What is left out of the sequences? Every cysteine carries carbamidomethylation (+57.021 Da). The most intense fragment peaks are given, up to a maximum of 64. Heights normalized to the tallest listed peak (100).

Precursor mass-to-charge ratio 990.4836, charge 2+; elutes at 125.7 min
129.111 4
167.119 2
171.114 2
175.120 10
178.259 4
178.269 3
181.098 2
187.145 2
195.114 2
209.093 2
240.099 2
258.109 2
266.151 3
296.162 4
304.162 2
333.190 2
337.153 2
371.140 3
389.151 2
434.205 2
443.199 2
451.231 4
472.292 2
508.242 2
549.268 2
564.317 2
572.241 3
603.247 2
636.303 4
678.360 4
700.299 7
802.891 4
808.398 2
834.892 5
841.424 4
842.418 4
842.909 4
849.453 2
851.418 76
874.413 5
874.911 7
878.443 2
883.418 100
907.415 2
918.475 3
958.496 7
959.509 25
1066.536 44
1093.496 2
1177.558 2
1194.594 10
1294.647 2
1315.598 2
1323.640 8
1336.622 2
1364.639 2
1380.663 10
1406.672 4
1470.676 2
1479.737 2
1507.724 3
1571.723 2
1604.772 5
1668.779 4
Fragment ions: y1 +R (175.120) | y2 +E (304.162) | y3 +F (451.231) | y4 +I (564.317) | y5 +N (678.360) | y6 +Y (841.424) | y8 +PQ (1066.536) | y9 +Q (1194.594) | y10 +E (1323.640) | y11 +M(ox) (1470.676) | y12 +T (1571.723) | y13 +P (1668.779) | y13^2 (834.892) | y14^2 +P (883.418) | y3-NH3 (434.205) | y11-CH4SO (1406.672) | y12-CH4SO (1507.724) | y13-CH4SO (1604.772) | y13-CH4SO^2 (802.891) | y14-CH4SO^2 (851.418) | y14-H2O^2 (874.413) | y14-NH3^2 (874.911) | a2 (187.145) | internal PP-CO (167.119) | internal PP (195.114) | internal EQ-H2O (240.099) | internal EQ (258.109) | internal TPP (296.162) | internal PPTM(ox) (443.199) | internal PPTM(ox)E (572.241) | internal PTM(ox)EQ (603.247) | internal PPTM(ox)EQ (700.299)
Best match: LTPPTM(ox)EQPQYNIFER, probability 0.65; ITPPTM(ox)EQPQYNIFER, probability 0.35
These differ only by I and L, which have the same mass.

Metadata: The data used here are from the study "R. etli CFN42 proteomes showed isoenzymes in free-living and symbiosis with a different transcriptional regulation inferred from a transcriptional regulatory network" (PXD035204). This sample is of Rhizobium etli CFN 42 origin. The sample: strain: CFN42; material: bacteroids from root nodules; setting: symbiosis with Phaseolus vulgaris; time: 18 days post-inoculation. Protease for the digest: trypsin. Setup: LTQ, HCD.